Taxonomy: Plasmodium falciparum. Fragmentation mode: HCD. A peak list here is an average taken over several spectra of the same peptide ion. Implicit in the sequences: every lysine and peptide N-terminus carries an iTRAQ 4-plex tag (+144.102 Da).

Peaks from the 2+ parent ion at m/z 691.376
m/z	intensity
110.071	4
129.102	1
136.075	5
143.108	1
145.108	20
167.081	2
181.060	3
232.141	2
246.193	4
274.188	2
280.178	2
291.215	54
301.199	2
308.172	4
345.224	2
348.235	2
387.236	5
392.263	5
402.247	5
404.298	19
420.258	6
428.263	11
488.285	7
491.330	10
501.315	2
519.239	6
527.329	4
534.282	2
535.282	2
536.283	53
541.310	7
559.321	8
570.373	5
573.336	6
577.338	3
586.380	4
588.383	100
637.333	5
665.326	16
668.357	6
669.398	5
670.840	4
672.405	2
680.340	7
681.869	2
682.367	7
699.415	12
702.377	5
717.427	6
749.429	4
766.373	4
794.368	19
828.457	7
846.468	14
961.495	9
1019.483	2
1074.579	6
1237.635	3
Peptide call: YIDEEPSLK - 0.99
Mods: only the fixed ones; Formula: C57[13C]6H100N12[15N]2O20; Theoretical neutral mass: 1380.7380 Da; Matched intensity: 72%
Peak annotations: 291.215 [y1]; 404.298 [y2]; 491.330 [y3]; 588.383 [y4]; 717.427 [y5]; 846.468 [y6]; 961.495 [y7]; 1074.579 [y8]; 308.172 [b1]; 536.283 [b3]; 665.326 [b4]; 794.368 [b5]; 274.188 [y1-NH3]; 570.373 [y4-H2O]; 699.415 [y5-H2O]; 828.457 [y6-H2O]; 280.178 [a1]; 637.333 [a4]; 766.373 [a5]; 682.367 [prec-H2O^2]; 136.075 [immonium Y]; 145.108 [cleaved tag]